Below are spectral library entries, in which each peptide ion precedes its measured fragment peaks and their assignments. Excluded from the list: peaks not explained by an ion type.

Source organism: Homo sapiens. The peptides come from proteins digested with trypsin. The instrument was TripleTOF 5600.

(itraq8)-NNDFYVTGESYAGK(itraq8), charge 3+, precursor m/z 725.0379
136.078;10000 imm Y,
288.121;994 TGE internal,
305.213;916 whole tag,
419.253;1604 b1,
451.322;2563 y1,
508.339;8135 y2,
579.374;7412 y3,
631.298;374 b3-NH3,
648.333;5337 b3,
742.450;1925 y4,
767.396;1241 a4,
795.393;6875 b4,
829.472;2307 y5,
958.446;6040 b5,
958.516;1527 y6,
997.544;330 y7-H2O,
1015.544;330 y7,
1040.510;531 b6-NH3,
1057.532;3411 b6,
1098.593;247 y8-H2O,
1140.546;368 b7-H2O,
1197.586;330 b8-H2O,
1215.609;247 b8,
1413.677;247 b10-H2O
Assignment confidence: almost certain, 99%

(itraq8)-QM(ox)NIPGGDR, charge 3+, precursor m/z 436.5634
175.119;9224 y1,
305.211;2793 whole tag,
404.186;1526 y4,
405.269;1023 a1,
433.266;6484 b1,
501.245;10000 y5,
580.308;1786 b2,
694.341;3394 b3
Assignment confidence: highly likely, 90%